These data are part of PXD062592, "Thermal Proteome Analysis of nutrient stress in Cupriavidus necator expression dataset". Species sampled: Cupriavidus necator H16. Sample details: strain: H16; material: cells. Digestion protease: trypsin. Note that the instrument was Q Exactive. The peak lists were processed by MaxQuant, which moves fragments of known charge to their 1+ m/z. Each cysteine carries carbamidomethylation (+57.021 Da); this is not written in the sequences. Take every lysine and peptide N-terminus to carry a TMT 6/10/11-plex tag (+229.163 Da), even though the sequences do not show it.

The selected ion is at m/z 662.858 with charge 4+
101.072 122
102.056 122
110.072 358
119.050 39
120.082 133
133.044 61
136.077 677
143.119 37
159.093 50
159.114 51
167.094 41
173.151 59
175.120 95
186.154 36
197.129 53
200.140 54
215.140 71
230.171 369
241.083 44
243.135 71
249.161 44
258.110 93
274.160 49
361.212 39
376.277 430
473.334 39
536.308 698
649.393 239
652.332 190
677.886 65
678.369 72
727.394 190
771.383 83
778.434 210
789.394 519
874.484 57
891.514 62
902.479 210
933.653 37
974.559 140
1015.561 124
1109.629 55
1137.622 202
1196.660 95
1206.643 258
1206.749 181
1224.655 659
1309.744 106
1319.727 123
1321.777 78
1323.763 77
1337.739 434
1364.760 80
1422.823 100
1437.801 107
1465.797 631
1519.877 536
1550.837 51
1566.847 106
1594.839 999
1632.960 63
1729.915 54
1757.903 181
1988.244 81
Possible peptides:
1. KEEEYSIQEYLEICK | 99%
PTMs: only the fixed ones
Matched intensity: 65%
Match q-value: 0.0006
Taxon: Cupriavidus necator
Order not fixed by the main ion series: K1-E4
Labelled peaks:
101.072 122 imm. Q
102.056 122 imm. E
110.072 358 none
119.050 39 none
120.082 133 none
133.044 61 imm. C(cam)
136.077 677 imm. Y
143.119 37 none
159.093 50 none
159.114 51 none
167.094 41 none
173.151 59 none
175.120 95 none
186.154 36 none
197.129 53 none
200.140 54 none
215.140 71 internal-LE-CO
230.171 369 intact tag
241.083 44 none
243.135 71 internal-LE
249.161 44 none
258.110 93 internal-QE
274.160 49 none
361.212 39 none
376.277 430 y1
473.334 39 none
536.308 698 y2
649.393 239 y3
652.332 190 none
677.886 65 none
678.369 72 none
727.394 190 none
771.383 83 none
778.434 210 y4
789.394 519 none
874.484 57 none
891.514 62 y5
902.479 210 none
933.653 37 none
974.559 140 b4
1015.561 124 none
1109.629 55 a5
1137.622 202 b5
1196.660 95 a6
1206.643 258 b6-H2O
1206.749 181 none
1224.655 659 b6
1309.744 106 a7
1319.727 123 b7-H2O
1321.777 78 none
1323.763 77 none
1337.739 434 b7
1364.760 80 none
1422.823 100 none
1437.801 107 a8
1465.797 631 b8
1519.877 536 none
1550.837 51 none
1566.847 106 a9
1594.839 999 b9
1632.960 63 none
1729.915 54 a10
1757.903 181 b10
1988.244 81 none